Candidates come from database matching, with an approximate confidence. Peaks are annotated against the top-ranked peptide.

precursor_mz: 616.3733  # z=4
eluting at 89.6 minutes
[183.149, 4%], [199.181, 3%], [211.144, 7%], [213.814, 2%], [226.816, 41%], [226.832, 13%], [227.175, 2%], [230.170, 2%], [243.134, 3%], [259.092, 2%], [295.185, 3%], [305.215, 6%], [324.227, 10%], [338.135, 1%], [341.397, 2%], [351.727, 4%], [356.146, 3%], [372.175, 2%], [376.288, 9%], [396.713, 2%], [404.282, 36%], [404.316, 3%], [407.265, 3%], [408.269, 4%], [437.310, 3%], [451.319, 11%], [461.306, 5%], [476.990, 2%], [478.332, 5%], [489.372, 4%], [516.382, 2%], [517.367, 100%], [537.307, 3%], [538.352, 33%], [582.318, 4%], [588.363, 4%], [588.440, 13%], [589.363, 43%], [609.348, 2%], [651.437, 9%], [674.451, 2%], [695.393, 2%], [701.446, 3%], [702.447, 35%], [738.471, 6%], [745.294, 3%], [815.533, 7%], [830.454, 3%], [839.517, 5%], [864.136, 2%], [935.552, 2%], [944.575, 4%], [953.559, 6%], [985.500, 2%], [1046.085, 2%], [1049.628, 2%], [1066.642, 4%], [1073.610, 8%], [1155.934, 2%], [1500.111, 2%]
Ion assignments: y1 (451.319); y2 (538.352); y3 (651.437); y4 (738.471); y5 (839.517); y6 (953.559); y7 (1066.642); b1 (404.282); b2 (461.306); b3 (589.363); b4 (702.447); b5 (815.533); b6 (944.575); b7 (1073.610); y6-H2O (935.552); a1 (376.288); a4 (674.451); int PL-CO (183.149); int IL-CO (199.181); int PL (211.144); int IL (227.175); int LE (243.134); int EE (259.092); int PLL (324.227); int EEP-H2O (338.135); int EEP (356.146); int LEE (372.175); int PLLI (437.310); whole tag (305.215)
Peptide call: [TMTpro]-VGQILEEPLLINTSLSK[TMTpro] (almost certain, 99%)
Modifications: a TMTpro tag on the N-terminus and a TMTpro tag on K17
Chemical formula: C99[13C]14H194N22[15N]4O33
Intensity explained: 53%
Bonds covered: 14 of 16
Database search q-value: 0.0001

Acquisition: The sample was digested using trypsin. Tandem mass spectra were obtained on Orbitrap Fusion Lumos.